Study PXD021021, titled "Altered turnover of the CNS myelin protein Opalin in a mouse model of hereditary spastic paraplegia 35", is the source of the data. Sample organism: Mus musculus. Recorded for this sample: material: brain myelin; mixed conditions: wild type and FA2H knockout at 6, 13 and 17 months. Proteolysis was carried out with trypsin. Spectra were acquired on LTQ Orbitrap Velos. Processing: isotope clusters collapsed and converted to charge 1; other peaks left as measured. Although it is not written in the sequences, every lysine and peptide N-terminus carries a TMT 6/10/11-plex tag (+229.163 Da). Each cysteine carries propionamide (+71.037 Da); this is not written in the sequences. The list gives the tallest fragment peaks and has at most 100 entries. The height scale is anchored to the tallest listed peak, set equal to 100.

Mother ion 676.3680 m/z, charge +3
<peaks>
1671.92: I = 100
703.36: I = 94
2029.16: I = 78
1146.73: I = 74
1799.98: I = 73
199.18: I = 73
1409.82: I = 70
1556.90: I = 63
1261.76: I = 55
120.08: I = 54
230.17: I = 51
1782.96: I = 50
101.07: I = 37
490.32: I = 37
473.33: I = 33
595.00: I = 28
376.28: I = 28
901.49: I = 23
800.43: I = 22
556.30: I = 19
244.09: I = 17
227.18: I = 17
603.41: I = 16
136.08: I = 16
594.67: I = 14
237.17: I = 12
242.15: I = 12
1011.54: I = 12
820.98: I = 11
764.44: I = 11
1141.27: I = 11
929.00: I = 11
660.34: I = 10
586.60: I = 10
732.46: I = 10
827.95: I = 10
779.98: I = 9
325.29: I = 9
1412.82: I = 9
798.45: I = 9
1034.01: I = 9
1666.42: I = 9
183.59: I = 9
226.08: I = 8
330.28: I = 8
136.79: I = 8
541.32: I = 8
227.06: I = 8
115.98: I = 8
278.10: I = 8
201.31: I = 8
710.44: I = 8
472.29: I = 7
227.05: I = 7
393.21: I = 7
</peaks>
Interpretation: YYFPPIANEETPK - fairly high
Modifications: only the fixed ones | Formula: C91[13C]8H145N17[15N]2O26 | Theoretical neutral mass: 2026.0817 Da | Mass error: +0.2 ppm | Share of listed intensity explained: 23% | Bonds covered: 5 of 12 | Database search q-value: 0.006 | Protein match: MAP7 domain-containing protein 2 (Map7d2, A2AG50) | Residues: 361-373 | Order taken from the database: Y1-Y2, P5-T11
Fragment ions:
120.08 → immonium F
136.08 → immonium Y
230.17 → cleaved tag
237.17 → y2++
376.28 → y1
473.33 → y2
556.30 → b2
703.36 → b3
800.43 → b4